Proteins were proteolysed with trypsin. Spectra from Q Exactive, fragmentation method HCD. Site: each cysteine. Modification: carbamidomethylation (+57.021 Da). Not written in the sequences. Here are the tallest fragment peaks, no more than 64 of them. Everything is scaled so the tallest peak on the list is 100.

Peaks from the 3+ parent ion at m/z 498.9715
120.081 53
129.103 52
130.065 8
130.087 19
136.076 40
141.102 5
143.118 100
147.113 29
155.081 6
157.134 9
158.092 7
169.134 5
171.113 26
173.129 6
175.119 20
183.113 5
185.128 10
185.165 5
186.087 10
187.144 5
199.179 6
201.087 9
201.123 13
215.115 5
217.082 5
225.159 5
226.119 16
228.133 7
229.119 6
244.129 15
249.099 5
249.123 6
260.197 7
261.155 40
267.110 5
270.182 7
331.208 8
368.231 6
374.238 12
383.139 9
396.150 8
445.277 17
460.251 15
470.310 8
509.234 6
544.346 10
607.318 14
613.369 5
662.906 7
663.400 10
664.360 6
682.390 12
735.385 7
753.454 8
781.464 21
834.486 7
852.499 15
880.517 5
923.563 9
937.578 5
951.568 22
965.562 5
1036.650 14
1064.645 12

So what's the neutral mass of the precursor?
1493.893 Da, obtained as 3 × (m/z − 1.00728).

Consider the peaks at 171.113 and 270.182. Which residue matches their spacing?
Gap 99.069: valine (V), residue mass 99.068.

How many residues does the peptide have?
Residue count: 14.

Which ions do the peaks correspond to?
129.103 [y1-18] | 130.087 [y1-17] | 143.118 [a2] | 147.113 [y1] | 171.113 [b2] | 244.129 [y2-17] | 261.155 [y2] | 270.182 [b3] | 374.238 [y3] | 445.277 [y4] | 544.346 [y5] | 613.369 [y11(2+)] | 662.906 [y12(2+)] | 834.486 [b8-18] | 852.499 [b8] | 923.563 [a9] | 951.568 [b9]

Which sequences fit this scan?
GIVLREPSVVAINK
Match probability: 99%
Alternatives: none close

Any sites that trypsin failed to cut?
Missed cleavages: 1; C-terminal to R5.